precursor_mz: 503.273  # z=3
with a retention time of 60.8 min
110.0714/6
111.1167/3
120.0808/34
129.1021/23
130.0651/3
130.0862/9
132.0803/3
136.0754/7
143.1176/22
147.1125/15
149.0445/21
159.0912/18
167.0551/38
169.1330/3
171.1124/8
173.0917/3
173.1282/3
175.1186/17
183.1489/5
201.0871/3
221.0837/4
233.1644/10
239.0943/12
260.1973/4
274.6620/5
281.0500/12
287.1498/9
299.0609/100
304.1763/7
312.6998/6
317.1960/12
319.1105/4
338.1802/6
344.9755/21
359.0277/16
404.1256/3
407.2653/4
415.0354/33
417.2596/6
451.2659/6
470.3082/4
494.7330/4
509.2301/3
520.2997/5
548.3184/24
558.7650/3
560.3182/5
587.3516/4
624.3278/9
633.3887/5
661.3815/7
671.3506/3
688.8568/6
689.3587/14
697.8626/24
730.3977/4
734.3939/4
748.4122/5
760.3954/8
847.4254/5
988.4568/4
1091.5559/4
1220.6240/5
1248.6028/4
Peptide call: LFRPFSAEH(+15.99)FLK
Probability correct: 90%
Modified residues: oxidation on H9
Formula: C73H106N18O17
Explained intensity: 32%
Source protein: Pyruvate:ferredoxin oxidoreductase (Moth_0064, Q2RMD6)
Ion assignments: 147.1125: y1+; 260.1973: y2+; 407.2653: y3+; 560.3182: y4+; 689.3587: y5+; 760.3954: y6+; 847.4254: y7+; 1091.5559: y9+; 624.3278: y10++; 697.8626: y11++; 417.2596: b3+; 661.3815: b5+; 748.4122: b6+; 1248.6028: b10+; 129.1021: y1-H2O+; 130.0862: y1-NH3+; 671.3506: y5-H2O+; 688.8568: y11-H2O++; 730.3977: b6-H2O+; 233.1644: a2+; 633.3887: a5+; 1220.6240: a10+; 110.0714: H immonium; 120.0808: F immonium

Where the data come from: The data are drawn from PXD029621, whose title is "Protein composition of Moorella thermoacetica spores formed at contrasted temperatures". Source organism: Moorella thermoacetica ATCC 39073. Enzymatic digestion was performed using trypsin. Instrument: Exactive Plus; fragmentation: HCD.